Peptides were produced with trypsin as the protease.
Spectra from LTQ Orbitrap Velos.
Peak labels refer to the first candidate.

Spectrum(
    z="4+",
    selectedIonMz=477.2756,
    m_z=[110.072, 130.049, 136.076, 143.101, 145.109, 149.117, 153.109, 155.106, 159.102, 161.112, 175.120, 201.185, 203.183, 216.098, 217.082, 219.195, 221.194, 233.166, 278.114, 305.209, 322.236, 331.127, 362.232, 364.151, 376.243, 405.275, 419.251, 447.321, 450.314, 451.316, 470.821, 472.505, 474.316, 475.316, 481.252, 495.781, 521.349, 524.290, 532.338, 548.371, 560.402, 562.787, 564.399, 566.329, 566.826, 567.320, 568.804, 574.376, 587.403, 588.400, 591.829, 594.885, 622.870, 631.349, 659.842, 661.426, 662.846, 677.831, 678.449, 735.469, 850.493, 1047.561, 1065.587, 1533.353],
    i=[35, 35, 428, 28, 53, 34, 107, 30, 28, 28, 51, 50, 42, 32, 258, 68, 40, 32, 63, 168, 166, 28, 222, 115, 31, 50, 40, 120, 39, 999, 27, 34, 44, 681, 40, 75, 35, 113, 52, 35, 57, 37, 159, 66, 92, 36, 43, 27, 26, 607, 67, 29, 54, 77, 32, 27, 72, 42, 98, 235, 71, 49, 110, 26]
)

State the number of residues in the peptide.
12 residues in total.

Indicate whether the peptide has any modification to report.
Yes. On the peptide: an iTRAQ 8-plex tag on the N-terminus and an iTRAQ 8-plex tag on K12.

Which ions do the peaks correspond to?
ion	m/z
y1	451.32
y2	564.40
y9^2	659.84
b1	362.23
b2	475.32
b3	588.40
b4	735.47
b5	850.49
b8	1065.59
a2	447.32
a3	560.40
int. TGG	216.10
int. DT	217.08
int. YN	278.11
int. FDT	364.15
imm(Y)	136.08
tag ion	305.21

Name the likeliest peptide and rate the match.
1) [+304.2054]-GLLFDTGGYNIK[+304.2054] [99%]